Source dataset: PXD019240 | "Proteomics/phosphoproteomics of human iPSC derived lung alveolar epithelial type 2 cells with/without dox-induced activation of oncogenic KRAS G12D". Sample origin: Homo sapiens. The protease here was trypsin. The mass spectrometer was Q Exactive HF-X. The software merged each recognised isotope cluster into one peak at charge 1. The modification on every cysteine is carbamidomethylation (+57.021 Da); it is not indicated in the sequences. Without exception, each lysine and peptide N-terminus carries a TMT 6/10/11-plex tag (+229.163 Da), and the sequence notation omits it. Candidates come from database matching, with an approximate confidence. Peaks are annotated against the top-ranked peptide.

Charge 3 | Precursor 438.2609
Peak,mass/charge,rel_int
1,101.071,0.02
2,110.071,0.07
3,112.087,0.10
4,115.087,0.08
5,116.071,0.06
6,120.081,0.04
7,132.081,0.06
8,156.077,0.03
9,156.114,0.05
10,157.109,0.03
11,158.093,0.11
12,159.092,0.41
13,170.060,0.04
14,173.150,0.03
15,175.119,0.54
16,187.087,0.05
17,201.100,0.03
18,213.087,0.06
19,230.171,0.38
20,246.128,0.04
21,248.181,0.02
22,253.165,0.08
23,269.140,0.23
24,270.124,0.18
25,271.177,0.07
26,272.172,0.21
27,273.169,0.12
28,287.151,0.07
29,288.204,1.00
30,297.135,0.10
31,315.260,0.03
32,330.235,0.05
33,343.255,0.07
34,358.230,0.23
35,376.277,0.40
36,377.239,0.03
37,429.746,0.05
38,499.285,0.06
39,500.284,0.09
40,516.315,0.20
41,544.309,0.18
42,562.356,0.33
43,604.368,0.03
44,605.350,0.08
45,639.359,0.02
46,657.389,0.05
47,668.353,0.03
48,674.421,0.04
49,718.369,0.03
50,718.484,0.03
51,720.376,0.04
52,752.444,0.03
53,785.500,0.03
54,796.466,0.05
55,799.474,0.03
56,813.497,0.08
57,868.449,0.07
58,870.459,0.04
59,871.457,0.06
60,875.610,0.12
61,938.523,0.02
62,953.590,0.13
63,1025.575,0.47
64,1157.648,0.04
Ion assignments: 175.12 [y1 +R], 288.20 [y2 +I], 500.28 [y4 +PD], 358.23 [b1 +Q], 544.31 [b2 +W], 657.39 [b3 +L], 813.50 [b4 +R], 1025.58 [b6 +PD], 157.11 [y1-H2O], 158.09 [y1-NH3], 271.18 [y2-NH3], 639.36 [y5-NH3], 752.44 [y6-NH3], 938.52 [y7-NH3], 796.47 [b4-NH3], 330.24 [a1], 516.32 [a2], 785.50 [a4], 213.09 [PD internal], 101.07 [Imm-Q], 112.09 [Imm-R-NH3], 159.09 [Imm-W], 230.17 [tag ion]
Plausible peptides:
- QWLRPDIR | 99%
PTMs: only the fixed ones
Theoretical neutral mass: 1311.7614 Da
Bond coverage: 6 of 7
From protein: SCAN domain-containing protein 1 (SCAND1, P57086)
Position in protein: 135-142
Protein's organism: Homo sapiens
Residues the ladder does not order: P5-D6